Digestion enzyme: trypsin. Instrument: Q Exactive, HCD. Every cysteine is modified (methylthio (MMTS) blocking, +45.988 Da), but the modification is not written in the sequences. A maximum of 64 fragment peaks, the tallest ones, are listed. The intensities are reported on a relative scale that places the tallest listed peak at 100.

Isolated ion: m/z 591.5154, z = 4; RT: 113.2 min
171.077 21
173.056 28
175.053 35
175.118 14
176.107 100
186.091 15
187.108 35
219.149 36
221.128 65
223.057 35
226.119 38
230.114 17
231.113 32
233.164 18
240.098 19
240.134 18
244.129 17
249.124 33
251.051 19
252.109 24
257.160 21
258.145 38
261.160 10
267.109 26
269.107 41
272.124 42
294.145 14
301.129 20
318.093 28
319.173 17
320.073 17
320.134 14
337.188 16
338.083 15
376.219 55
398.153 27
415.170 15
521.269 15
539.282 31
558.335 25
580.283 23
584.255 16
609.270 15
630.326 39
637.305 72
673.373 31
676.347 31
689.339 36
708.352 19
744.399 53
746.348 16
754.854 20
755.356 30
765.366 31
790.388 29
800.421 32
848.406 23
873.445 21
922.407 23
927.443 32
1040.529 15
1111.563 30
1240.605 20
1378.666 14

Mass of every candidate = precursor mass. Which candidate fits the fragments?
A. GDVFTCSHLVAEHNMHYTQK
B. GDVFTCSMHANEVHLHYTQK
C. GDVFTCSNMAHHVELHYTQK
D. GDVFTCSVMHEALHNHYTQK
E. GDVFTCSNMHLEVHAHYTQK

The answer is D, GDVFTCSVMHEALHNHYTQK.

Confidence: high, 99%
Peak assignments:
376.219: y_3 +TQK
539.282: y_4 +Y
676.347: y_5 +H
226.119: y_5(3+)
790.388: y_6 +N
927.443: y_7 +H
1040.529: y_8 +L
1111.563: y_9 +A
1240.605: y_10 +E
689.339: y_11(2+) +H
754.854: y_12(2+) +M
922.407: y_15(2+) +CSV
173.056: b_2 +GD
272.124: b_3 +V
257.160: y_2-H2O
258.145: y_2-NH3
521.269: y_4-H2O
746.348: y_12-NH3(2+)
244.129: a_3
320.073: internal TCS-H2O
338.083: internal TCS
415.170: internal NHY
755.356: y_12(2+) 13C